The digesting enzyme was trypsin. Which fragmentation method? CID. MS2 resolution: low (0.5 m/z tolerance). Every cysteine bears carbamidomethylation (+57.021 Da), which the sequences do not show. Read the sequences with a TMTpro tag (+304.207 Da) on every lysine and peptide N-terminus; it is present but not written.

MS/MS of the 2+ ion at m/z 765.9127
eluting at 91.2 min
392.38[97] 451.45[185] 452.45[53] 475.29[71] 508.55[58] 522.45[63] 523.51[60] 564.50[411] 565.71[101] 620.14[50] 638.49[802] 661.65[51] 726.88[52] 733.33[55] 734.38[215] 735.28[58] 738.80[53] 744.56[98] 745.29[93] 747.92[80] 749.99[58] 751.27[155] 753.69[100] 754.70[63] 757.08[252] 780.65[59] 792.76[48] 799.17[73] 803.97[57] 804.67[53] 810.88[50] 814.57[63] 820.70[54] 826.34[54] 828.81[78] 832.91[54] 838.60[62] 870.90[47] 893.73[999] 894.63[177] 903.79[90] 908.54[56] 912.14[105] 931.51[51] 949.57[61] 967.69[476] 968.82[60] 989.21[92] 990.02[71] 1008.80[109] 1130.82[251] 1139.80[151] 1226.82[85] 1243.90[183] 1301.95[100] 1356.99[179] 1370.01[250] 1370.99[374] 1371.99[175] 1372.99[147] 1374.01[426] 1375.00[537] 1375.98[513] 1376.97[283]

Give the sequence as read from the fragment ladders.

In neutral form, the 2+ precursor at m/z 765.9127 has a mass of 1529.811 Da.

The y series goes from the C-terminus, and its starting value is water plus a proton (19.018):
y? 564.50: +545.48 = a gap (could be K(+304.21) + L/I, in either order)
y? 780.65: +216.15 = a gap (could be D + T, or E + S, in either order)
y? 893.73: +113.08 = L/I
y? 1008.80: +115.07 = D
y? 1139.80: +131.00 = M
Gap from the last y ion to MH+: 391.02 = S with the terminal +304.21

Reading the b ions from the N-terminus, with a proton (1.007) as the start:
b1 392.38: +391.37 = S with the terminal +304.21
b3 638.49: +246.11 = a gap (could be D + M, or F + V, or M(+15.99) + V, in either order)
b5 838.60: +200.11 = a gap (could be A + E, or L/I + S, or T + V, in either order)
b6 967.69: +129.09 = E
b7 1130.82: +163.13 = Y
b8 1243.90: +113.08 = L/I
b9 1356.99: +113.09 = L/I
The last b ion falls 155.82 short of MH+ minus water, which corresponds to R

The complement of y 780.65 lies 87.42 from b 838.60: S

The matched sequence, SMDLSEYIIR, has a theoretical mass of 1529.808 Da. The mass differences alone cannot distinguish L from I.

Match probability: 99%
Fragment ions: 392.38 is b1, 564.50 is y4, 638.49 is b3, 757.08 is precursor-18(2+), 780.65 is y6, 820.70 is b5-18, 838.60 is b5, 893.73 is y7, 894.63 is y7+i, 949.57 is b6-18, 967.69 is b6, 968.82 is b6+i, 1008.80 is y8, 1130.82 is b7, 1139.80 is y9, 1243.90 is b8, 1356.99 is b9